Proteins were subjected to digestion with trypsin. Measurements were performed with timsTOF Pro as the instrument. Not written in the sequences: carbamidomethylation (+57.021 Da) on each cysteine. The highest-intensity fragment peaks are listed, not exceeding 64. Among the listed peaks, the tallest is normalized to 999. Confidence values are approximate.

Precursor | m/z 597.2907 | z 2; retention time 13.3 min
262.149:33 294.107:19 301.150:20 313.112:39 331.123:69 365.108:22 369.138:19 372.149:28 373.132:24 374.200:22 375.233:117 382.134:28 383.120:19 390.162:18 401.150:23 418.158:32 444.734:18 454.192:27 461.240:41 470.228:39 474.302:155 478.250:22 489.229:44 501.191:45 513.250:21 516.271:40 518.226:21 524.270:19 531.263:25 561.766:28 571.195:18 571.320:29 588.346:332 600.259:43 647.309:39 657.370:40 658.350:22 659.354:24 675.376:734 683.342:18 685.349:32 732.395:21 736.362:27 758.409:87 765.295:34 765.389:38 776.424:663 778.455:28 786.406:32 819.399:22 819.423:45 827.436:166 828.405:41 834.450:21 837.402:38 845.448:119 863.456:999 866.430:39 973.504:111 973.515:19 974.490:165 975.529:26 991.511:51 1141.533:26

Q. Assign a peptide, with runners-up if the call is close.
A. DSQSTSNVISR
Probability: 0.99

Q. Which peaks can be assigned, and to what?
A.
863.456  y8
675.376  y6
776.424  y7
588.346  y5
974.490  y9-NH3
474.302  y4
845.448  y8-H2O
375.233  y3
973.504  y9-H2O
758.409  y7-H2O
331.123  b3
991.511  y9
501.191  b5-H2O
657.370  y6-H2O
313.112  b3-H2O
262.149  y2
418.158  b4
571.320  y5-NH3
531.263  y10-NH3^2+
658.350  y6-NH3
301.150  SNV internal
390.162  a4

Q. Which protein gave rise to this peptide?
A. Vitellogenin (vtg1, Q92093, Oncorhynchus mykiss), residues 1153 to 1163 (other genes whose proteins hold it: 14).